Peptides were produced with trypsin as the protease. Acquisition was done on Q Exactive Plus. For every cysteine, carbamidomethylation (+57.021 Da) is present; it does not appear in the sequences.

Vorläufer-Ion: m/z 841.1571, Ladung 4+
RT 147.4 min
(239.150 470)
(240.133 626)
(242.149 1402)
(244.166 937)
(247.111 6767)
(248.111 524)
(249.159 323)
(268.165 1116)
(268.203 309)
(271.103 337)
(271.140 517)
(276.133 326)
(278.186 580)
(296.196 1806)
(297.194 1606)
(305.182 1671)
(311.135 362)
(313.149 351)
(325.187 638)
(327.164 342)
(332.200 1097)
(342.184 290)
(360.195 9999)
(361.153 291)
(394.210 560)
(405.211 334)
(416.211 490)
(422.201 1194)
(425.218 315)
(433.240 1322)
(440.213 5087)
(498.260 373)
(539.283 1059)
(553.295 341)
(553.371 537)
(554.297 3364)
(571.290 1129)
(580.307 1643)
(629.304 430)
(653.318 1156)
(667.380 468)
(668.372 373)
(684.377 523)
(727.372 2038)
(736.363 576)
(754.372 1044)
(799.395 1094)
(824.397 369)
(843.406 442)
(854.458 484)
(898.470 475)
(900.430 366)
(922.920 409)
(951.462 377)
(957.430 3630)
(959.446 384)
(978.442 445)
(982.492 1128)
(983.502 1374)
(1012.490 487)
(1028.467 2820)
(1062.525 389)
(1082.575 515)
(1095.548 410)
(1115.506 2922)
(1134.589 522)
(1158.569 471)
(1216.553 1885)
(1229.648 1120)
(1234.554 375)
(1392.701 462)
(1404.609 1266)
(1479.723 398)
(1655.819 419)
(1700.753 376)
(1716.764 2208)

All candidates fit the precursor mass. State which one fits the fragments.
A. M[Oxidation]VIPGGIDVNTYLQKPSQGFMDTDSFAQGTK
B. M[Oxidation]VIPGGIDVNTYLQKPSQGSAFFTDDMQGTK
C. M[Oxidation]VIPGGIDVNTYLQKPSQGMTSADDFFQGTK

Answer: C
b and y ions matched: 11 for A, 11 for B and 17 for C.

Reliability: almost certain, 99%
Explained peaks: y3 +GTK 305.182, y4 +Q 433.240, y5 +F 580.307, y6 +F 727.372, y8 +DD 957.430, y9 +A 1028.467, y10 +S 1115.506, y11 +T 1216.553, y13 +GM 1404.609, y16 +PSQ 1716.764, y17++ +K 922.920, b2 +M[Oxidation]V 247.111, b3 +I 360.195, b6 +PGG 571.290, b7 +I 684.377, b8 +D 799.395, b9 +V 898.470, y4-NH3 416.211, y7-H2O 824.397, y18-NH3++ 978.442, b3-CH4SO 296.196, b3-H2O 342.184, b11-H2O 1095.548, b22-H2O++ 1158.569, a3 332.200, internal-LQ 242.149, internal-IPG 268.165, internal-FQ 276.133, internal-PSQ 313.149, internal-IPGG 325.187, internal-YLQ 405.211, internal-PGGID 440.213, internal-PGGIDV 539.283